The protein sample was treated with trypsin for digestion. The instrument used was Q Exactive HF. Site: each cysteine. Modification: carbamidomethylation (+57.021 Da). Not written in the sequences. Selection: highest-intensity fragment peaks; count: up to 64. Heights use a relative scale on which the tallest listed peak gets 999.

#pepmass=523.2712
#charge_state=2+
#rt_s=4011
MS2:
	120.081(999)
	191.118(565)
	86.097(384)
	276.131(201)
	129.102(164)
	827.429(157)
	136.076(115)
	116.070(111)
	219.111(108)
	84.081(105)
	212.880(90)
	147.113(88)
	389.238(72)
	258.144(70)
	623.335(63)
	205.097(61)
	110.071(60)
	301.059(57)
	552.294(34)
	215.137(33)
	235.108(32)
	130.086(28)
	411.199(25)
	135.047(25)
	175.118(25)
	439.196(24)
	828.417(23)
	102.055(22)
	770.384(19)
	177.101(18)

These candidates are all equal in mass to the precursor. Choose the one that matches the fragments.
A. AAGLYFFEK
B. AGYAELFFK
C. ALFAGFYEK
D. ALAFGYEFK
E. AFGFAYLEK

AFGFAYLEK, candidate E.

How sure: 99%
Identified fragments: imm. K-NH3 84.081, imm. L/I 86.097, imm. E 102.055, imm. F 120.081, y1-H2O+ 129.102, y1-NH3+ 130.086, imm. Y 136.076, y1+ 147.113, int. FG-CO 177.101, a2+ 191.118, int. FG 205.097, b2+ 219.111, int. AY 235.108, y2-H2O+ 258.144, b3+ 276.131, y3+ 389.238, int. GFAY 439.196, y4+ 552.294, y5+ 623.335, b7+ 770.384, y7+ 827.429